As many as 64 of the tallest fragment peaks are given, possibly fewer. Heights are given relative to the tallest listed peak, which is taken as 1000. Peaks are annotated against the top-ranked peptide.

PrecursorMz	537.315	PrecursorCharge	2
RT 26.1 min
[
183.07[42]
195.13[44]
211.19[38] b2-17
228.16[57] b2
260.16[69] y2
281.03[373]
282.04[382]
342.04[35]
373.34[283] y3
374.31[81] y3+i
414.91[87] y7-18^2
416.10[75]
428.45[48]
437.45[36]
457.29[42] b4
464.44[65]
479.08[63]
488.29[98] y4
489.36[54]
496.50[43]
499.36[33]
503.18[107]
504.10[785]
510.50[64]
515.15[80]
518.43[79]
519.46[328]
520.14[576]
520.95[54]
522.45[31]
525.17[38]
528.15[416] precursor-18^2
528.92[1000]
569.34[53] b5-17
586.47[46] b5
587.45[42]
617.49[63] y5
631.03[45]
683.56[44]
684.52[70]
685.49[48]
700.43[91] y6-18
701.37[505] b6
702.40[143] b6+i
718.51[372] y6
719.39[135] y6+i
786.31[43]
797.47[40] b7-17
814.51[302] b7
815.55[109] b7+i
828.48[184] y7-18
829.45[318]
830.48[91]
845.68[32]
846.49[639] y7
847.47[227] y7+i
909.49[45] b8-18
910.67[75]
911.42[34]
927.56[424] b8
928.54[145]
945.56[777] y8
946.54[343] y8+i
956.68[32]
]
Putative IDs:
* KVQTEDIIK: 0.99
Formula: C47H84N12O16
Calculated mass: 1072.6128 Da
Bond coverage: 8 of 8
From protein: Small ribosomal subunit protein bS21 (rpsU, A0A7W7ZC72)
Protein positions: 22-30

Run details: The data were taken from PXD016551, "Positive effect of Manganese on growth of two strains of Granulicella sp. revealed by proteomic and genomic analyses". The biological source of the sample is Granulicella sp. For digestion, trypsin was used. Instrument = LTQ Orbitrap Velos; fragmentation = CID. Fragment masses are of low resolution, good to about 0.5 m/z.